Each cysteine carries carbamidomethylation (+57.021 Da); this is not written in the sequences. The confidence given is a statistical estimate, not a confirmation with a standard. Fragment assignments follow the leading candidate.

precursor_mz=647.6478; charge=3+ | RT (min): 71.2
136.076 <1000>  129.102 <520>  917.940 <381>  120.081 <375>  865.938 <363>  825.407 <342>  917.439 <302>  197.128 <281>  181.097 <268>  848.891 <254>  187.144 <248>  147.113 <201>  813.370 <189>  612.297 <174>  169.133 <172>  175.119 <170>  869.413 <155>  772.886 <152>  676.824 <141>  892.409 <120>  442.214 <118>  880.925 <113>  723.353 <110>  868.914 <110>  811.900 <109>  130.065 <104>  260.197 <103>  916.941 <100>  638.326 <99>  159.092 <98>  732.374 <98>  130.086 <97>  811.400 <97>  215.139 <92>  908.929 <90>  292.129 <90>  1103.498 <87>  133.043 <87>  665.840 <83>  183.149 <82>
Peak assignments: y(1) +K 147.113, y(2) +L 260.197, y(12)(2+) 732.374, y(14)(2+) +GE 825.407, b(2) +YQ 292.129, y(1)-H2O 129.102, y(1)-NH3 130.086, y(15)-NH3(2+) 880.925, imm(F) 120.081, imm(Y) 136.076, imm(W) 159.092
Assignment: YQGEWRPAFGSDWTLK
Est. probability: 0.90
Modifications: none | Formula: C91H125N23O25 | Calculated mass: 1939.9217 Da | Error: -0.1 ppm | Bonds covered: 4 of 15 | Taxon: Dicentrarchus labrax | Precursor neutral mass: 1939.922 Da

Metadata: Sampled organism(s): Dicentrarchus labrax. Conditions of this sample: material: blood serum. The protease used was trypsin. Note that the instrument was Orbitrap Exploris 480.